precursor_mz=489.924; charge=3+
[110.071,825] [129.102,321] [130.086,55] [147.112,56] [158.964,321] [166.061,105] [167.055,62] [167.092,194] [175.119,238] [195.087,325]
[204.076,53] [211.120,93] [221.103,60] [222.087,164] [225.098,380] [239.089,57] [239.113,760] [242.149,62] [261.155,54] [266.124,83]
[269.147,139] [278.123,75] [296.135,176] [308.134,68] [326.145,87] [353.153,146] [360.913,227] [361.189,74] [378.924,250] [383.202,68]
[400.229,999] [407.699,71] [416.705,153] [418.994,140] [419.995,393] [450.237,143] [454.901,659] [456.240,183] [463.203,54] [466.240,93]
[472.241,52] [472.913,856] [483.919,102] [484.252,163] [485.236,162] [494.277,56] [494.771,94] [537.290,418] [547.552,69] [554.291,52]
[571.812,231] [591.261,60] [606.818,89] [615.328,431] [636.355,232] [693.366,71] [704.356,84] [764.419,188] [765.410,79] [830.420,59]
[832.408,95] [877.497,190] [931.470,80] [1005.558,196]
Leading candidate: THSHQLQVHPQR
Assignment confidence: confident, 99%
Formula: C62H98N24O18 | Theoretical neutral mass: 1466.7491 Da | Matched intensity: 57% | Backbone bonds with an ion: 10 of 11 | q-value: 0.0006 | Measured neutral mass: 1466.750 Da
Peak identities: 400.229 = y3; 110.071 = Imm-H; 239.113 = b2; 615.328 = y10++; 537.290 = y4; 225.098 = internal HS; 175.119 = y1; 636.355 = y5; 571.812 = y9++; 1005.558 = y8; 877.497 = y7; 764.419 = y6; 456.240 = y11+++; 296.135 = b5++; 484.252 = precursor-NH3+++; 416.705 = b7++; 269.147 = y4++; 483.919 = precursor-H2O+++; 832.408 = b7; 494.771 = y8-NH3++; 466.240 = b8++; 211.120 = a2; 606.818 = y10-NH3++; 326.145 = b3; 266.124 = internal HQ; 931.470 = b8; 407.699 = b7-H2O++; 383.202 = y3-NH3; 308.134 = b3-H2O; 242.149 = internal QL; 221.103 = b2-H2O; 591.261 = b5; 463.203 = b4

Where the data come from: The sample was prepared from Arabidopsis thaliana. Cleavage enzyme: trypsin. Fragmentation: HCD; instrument: Q Exactive.